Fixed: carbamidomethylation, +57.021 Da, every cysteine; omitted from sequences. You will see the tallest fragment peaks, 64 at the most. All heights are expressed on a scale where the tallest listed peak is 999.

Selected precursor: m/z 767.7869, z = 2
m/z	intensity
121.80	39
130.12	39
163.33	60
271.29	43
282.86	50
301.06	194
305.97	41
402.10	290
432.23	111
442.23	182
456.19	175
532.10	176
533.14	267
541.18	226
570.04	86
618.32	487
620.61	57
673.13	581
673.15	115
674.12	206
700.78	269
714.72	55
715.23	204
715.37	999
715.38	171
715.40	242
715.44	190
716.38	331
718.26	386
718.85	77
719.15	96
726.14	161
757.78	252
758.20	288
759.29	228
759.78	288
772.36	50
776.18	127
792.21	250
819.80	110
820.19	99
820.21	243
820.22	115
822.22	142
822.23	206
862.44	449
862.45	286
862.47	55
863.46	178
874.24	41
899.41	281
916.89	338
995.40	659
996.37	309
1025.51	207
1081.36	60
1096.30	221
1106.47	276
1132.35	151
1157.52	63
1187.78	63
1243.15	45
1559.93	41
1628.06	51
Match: Y(ph)GEY(ph)FPGTGDLR
Assignment confidence: 0.90
Chemical formula: C63H89N15O26P2
Matched intensity: 27%
Backbone bonds with an ion: 5 of 11
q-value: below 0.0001
Precursor neutral mass: 1533.559 Da
Explained peaks:
  618.32 y6+
  715.37 y7+
  862.44 y8+
  301.06 b2+
  673.13 b4+
  820.19 b5+
  1132.35 b9+
  442.23 y4-H2O+
  402.10 a3+

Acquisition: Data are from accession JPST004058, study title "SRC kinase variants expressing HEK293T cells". Organism of origin: Homo sapiens. Conditions of this sample: strain: HEK293T; material: cell lysate; extract: TiO2 phosphopeptide enrichment. Digestion enzyme: trypsin.